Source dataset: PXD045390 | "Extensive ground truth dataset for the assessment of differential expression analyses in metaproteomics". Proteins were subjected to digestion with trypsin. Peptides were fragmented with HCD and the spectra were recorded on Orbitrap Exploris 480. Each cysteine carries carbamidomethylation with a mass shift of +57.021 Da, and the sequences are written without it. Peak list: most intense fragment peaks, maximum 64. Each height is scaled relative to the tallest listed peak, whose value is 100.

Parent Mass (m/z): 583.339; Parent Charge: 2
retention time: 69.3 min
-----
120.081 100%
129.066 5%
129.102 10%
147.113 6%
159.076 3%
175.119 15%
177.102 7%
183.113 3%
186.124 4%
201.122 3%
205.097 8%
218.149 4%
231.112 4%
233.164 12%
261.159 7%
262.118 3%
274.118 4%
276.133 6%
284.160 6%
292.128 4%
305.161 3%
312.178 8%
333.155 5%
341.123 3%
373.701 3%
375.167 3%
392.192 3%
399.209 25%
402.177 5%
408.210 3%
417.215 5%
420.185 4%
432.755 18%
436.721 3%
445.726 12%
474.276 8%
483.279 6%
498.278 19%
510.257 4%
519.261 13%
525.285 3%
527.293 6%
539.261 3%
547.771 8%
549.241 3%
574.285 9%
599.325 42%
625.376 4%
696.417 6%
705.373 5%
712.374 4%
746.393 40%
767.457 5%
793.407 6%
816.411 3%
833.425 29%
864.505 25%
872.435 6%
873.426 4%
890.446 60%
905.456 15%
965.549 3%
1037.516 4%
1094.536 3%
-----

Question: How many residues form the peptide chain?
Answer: A total of 11 residues.

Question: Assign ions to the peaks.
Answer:
ion	m/z
y1+ +R	175.12
y5+	625.38
y6+ +A	696.42
y7+ +A	767.46
y8+ +P	864.51
y8++	432.76
y9+ +T	965.55
y9++	483.28
b2+ +LS	201.12
y9-H2O++	474.28
b2-H2O+	183.11
b3-H2O+	284.16

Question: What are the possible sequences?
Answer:
- LSTPAASHIIR	99%

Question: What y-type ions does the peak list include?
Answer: y1, y5, y6, y7, y8 and y9.